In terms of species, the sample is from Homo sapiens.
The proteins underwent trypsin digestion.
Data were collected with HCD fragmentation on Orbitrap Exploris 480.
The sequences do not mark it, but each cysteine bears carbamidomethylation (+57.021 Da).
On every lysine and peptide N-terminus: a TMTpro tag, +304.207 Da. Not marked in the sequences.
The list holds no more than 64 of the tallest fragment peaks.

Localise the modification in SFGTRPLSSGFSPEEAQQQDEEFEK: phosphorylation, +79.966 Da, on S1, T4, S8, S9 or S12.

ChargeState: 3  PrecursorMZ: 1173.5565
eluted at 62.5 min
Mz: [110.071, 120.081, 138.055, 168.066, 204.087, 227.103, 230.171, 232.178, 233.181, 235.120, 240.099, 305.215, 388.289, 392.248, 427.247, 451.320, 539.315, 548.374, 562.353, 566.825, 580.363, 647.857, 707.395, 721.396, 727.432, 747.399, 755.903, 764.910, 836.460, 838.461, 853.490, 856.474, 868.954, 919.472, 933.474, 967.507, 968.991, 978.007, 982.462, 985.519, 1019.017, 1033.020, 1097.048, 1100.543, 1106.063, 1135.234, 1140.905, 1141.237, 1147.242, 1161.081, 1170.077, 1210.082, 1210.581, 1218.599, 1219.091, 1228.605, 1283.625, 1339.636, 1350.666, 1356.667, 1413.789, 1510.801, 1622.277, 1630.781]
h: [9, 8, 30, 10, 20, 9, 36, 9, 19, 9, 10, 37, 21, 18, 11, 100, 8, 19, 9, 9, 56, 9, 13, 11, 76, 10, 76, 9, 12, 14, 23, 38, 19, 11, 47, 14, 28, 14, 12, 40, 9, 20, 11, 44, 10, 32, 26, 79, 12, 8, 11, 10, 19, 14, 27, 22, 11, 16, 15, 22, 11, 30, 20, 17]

Judged by b10 2+ at 647.857 and b11 2+ at 721.396, the fit is to S12 and not to S9. Supporting ion data: b10 2+ at 647.857 and b11 2+ at 721.396. Fit: S12, not S8. Take b5 2+ at 427.247, b11 2+ at 721.396 and b5 at 853.490: this evidence fits S12 and not T4. The location is S12: SFGTRPLSSGFS[+79.9663]PEEAQQQDEEFEK.

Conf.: 98%
Identified fragments: y1 (451.320) | y2 (580.363) | y3 (727.432) | y4 (856.474) | y5 (985.519) | y6 (1100.543) | y7 (1228.605) | y8 (1356.667) | b1 (392.248) | b2 (539.315) | b5 (853.490) | b5 2+ (427.247) | b10 2+ (647.857) | b11 2+ (721.396) | b15 2+ (982.462) | y2-H2O (562.353) | y4-H2O (838.461) | y5-H2O (967.507) | y8-NH3 (1339.636) | b5-NH3 (836.460) | b8-H2O 2+ (566.825) | b12-H3PO4 (1510.801) | b12-H3PO4 2+ (755.903) | b14-H3PO4 2+ (868.954) | b15-H3PO4 2+ (933.474) | b16-H3PO4 2+ (968.991) | b17-H3PO4 2+ (1033.020) | b18-H3PO4 2+ (1097.048) | b19-H3PO4 2+ (1161.081) | b20-H3PO4 2+ (1218.599) | p-H3PO4 3+ (1140.905) | int. PE (227.103) | Imm-F (120.081) | tag ion (305.215) | p-H3PO4 3+ 13C (1141.237) | b20-H3PO4 2+ 13C (1219.091)